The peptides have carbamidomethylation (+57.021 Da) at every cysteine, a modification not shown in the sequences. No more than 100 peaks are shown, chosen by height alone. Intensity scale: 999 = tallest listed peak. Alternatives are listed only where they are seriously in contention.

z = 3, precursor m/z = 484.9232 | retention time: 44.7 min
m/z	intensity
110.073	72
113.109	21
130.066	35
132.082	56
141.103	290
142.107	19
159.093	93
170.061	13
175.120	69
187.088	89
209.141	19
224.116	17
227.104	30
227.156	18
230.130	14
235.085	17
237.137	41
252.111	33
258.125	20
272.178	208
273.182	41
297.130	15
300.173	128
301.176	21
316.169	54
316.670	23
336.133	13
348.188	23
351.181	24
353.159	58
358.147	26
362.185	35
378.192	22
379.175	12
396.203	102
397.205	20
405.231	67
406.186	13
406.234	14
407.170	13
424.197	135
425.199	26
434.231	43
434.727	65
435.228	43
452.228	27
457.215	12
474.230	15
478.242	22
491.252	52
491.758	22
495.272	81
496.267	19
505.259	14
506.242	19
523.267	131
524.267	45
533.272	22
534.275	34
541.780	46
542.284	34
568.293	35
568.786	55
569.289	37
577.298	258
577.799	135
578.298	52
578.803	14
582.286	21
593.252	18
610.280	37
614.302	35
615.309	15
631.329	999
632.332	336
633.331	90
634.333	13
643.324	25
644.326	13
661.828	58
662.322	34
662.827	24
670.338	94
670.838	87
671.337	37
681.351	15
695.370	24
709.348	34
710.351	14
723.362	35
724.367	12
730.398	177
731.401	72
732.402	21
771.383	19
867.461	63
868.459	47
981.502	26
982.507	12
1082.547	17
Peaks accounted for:
631.33	y5
632.33	y5 13C
577.30	y10 2+
272.18	a2
730.40	y6
577.80	y10 2+ 13C
424.20	internal ATNH
300.17	b2
670.34	y11 2+
159.09	W immonium
633.33	y5 13C2
670.84	y11 2+ 13C
110.07	H immonium
731.40	y6 13C
175.12	y1
405.23	y3
867.46	y7
661.83	y11-NH3 2+
353.16	internal TNH
568.79	y10-NH3 2+
316.17	y5 2+
578.30	y10 2+ 13C2
491.25	y8 2+
868.46	y7 13C
541.78	y9 2+
434.23	y7 2+
237.14	internal HV
273.18	a2 13C
569.29	y10-NH3 2+ 13C
671.34	y11 2+ 13C2
614.30	y5-NH3
723.36	b6
362.19	b6 2+
568.29	b5-H2O
542.28	y9 2+ 13C
534.28	y4
252.11	internal NH
227.10	internal PE
452.23	internal TNHV
981.50	y8
425.20	internal ATNH 13C
358.15	internal PEM
695.37	a6
351.18	internal NHV
316.67	y5 2+ 13C
491.76	y8 2+ 13C
732.40	y6 13C2
301.18	b2 13C
258.13	internal WA
209.14	internal HV-CO
224.12	internal NH-CO
1082.55	y9
615.31	y5-NH3 13C
230.13	internal WA-CO
578.80	y10 2+ 13C3
406.23	y3 13C
634.33	y5 13C3
457.22	internal VPEM
724.37	b6 13C
982.51	y8 13C
Putative peptide: LWATNHVPEMVR (very strong)
PTMs: none | Elemental formula: C65H101N19O17S | Mass error: +9.2 ppm | Intensity explained: 74% | Cleavages seen: 10 of 11 | Source protein: Aldo-keto reductase family 1 member D1 (AKR1D1, P51857) | Position in protein: 88-99 | Protein's organism: Homo sapiens | Neutral mass: 1451.748 Da | Order taken from the database: M10-V11

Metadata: Origin (species): Homo sapiens. The peptides result from digestion with trypsin. The spectra were recorded with HCD fragmentation.